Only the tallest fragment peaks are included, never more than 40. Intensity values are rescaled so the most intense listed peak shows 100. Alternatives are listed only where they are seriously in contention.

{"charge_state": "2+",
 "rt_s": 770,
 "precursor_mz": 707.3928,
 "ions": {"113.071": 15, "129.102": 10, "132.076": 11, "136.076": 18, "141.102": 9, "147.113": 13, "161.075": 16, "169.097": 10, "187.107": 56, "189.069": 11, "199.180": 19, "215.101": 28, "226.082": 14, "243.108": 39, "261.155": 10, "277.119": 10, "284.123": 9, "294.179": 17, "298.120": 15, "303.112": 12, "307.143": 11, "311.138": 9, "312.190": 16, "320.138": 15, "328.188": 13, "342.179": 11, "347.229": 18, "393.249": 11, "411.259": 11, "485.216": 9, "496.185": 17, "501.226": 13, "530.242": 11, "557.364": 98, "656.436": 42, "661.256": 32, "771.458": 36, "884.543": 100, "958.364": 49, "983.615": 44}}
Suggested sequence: GMNQVLDVPLTVK (prob. 0.99)
Modifications: none
Chemical formula: C62H108N16O19S
Explained intensity: 66%
Bond coverage: 9 of 12
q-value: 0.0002
Observed mass: 1412.771 Da
Order not shown by the fragments: G1-M2, P9-L10, T11-V12
Interpreted peaks: y1 147.113; y3 347.229; y5 557.364; y6 656.436; y7 771.458; y8 884.543; y9 983.615; b2 189.069; b3 303.112; b5 530.242; y1-H2O 129.102; a2 161.075; int. DV-CO 187.107; int. DV 215.101; int. NQ 243.108; int. PLT-H2O 294.179; int. PLT 312.190; int. VLD 328.188; int. NQV 342.179; int. VPLT 411.259

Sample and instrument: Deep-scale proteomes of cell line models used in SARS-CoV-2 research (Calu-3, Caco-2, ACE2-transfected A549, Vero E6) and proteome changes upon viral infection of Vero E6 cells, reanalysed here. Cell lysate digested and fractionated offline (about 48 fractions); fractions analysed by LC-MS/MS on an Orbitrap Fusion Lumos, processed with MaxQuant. Digestion was done with trypsin. Instrument: Orbitrap Fusion Lumos.